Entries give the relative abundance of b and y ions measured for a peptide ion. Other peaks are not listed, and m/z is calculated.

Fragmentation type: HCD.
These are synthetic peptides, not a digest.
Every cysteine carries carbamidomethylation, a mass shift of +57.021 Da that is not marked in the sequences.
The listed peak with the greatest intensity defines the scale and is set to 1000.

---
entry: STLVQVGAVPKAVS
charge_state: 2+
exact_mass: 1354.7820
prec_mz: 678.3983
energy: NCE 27
ions:
  106.050: 20  # y1+
  189.087: 70  # b2+
  205.118: 40  # y2+
  302.171: 340  # b3+
  401.239: 320  # b4+
  404.250: 30  # y4+
  478.282: 30  # y10++
  501.303: 1000  # y5+
  527.816: 30  # y11++
  529.298: 170  # b5+
  540.824: 20  # b11++
  576.343: 120  # b12++
  584.358: 20  # y12++
  600.372: 180  # y6+
  625.877: 20  # b13++
  628.366: 170  # b6+
  671.409: 80  # y7+
  685.388: 20  # b7+
  728.430: 660  # y8+
  756.425: 110  # b8+
  827.499: 350  # y9+
  855.493: 130  # b9+
  955.557: 290  # y10+
  1054.625: 100  # y11+
  1151.678: 90  # b12+
  1167.710: 20  # y12+

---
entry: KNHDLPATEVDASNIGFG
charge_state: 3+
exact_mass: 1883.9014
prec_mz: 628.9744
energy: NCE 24
ions:
  223.108: 300  # y2+
  280.129: 100  # y3+
  388.706: 10  # b7++
  393.213: 30  # y4+
  439.230: 20  # b8++
  495.231: 20  # b4+
  503.751: 70  # b9++
  553.285: 60  # b10++
  608.315: 70  # b5+
  610.799: 70  # b11++
  646.318: 100  # b12++
  689.833: 80  # b13++
  746.855: 600  # b14++
  776.405: 20  # b7+
  803.397: 300  # b15++
  831.908: 1000  # b16++
  877.453: 10  # b8+
  1006.495: 10  # b9+
  1105.564: 10  # b10+

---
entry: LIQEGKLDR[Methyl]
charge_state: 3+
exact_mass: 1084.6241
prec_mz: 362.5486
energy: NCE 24
ions:
  189.135: 50  # y1+
  227.175: 20  # b2+
  301.685: 30  # y5++
  304.162: 20  # y2+
  366.206: 20  # y6++
  417.246: 60  # y3+
  430.235: 140  # y7++
  486.777: 1000  # y8++
  602.362: 60  # y5+
  731.405: 60  # y6+

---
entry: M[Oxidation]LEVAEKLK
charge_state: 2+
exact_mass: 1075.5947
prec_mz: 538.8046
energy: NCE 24
ions:
  147.113: 180  # y1+
  260.197: 100  # y2+
  261.127: 540  # b2+
  388.292: 170  # y3+
  390.169: 410  # b3+
  408.745: 50  # y7++
  465.287: 20  # y8++
  465.752: 20  # b8++
  489.238: 160  # b4+
  517.334: 100  # y4+
  560.275: 70  # b5+
  588.372: 440  # y5+
  687.440: 590  # y6+
  689.317: 100  # b6+
  816.483: 1000  # y7+
  929.567: 110  # y8+
  930.496: 170  # b8+

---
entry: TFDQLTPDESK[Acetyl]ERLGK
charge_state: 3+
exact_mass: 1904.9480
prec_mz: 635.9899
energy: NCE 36
ions:
  147.113: 70  # y1+
  204.134: 80  # y2+
  249.123: 330  # b2+
  317.218: 70  # y3+
  364.150: 140  # b3+
  386.737: 10  # y6++
  430.253: 40  # y7++
  473.319: 160  # y4+
  492.209: 20  # b4+
  494.775: 100  # y8++
  552.288: 90  # y9++
  600.815: 890  # y10++
  602.362: 150  # y5+
  651.338: 270  # y11++
  707.880: 20  # y12++
  772.468: 110  # y6+
  829.423: 50  # y14++
  859.500: 330  # y7+
  988.542: 330  # y8+
  1103.569: 280  # y9+
  1200.622: 1000  # y10+
  1301.670: 150  # y11+
  1414.754: 60  # y12+

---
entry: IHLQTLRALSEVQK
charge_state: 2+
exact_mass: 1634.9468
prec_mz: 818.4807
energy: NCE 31
ions:
  147.113: 263  # y1+
  251.150: 1000  # b2+
  275.171: 316  # y2+
  364.234: 421  # b3+
  374.240: 211  # y3+
  492.293: 53  # b4+
  503.282: 53  # y4+
  523.827: 105  # b9++
  590.314: 158  # y5+
  631.864: 421  # b11++
  681.399: 158  # b12++
  693.409: 211  # y12++
  703.398: 53  # y6+
  745.428: 368  # b13++
  761.939: 421  # y13++
  930.537: 53  # y8+
  1043.621: 105  # y9+
  1046.647: 105  # b9+
  1133.679: 53  # b10+
  1144.668: 105  # y10+
  1262.722: 421  # b11+
  1272.727: 316  # y11+
  1361.790: 316  # b12+
  1385.811: 421  # y12+
  1489.849: 105  # b13+

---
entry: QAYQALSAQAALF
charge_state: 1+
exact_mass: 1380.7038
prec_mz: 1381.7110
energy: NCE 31
ions:
  200.103: 347  # b2+
  363.166: 1000  # b3+
  491.225: 265  # b4+
  562.262: 694  # b5+
  675.346: 347  # b6+
  762.378: 306  # b7+
  833.415: 265  # b8+
  1032.511: 367  # b10+
  1103.548: 265  # b11+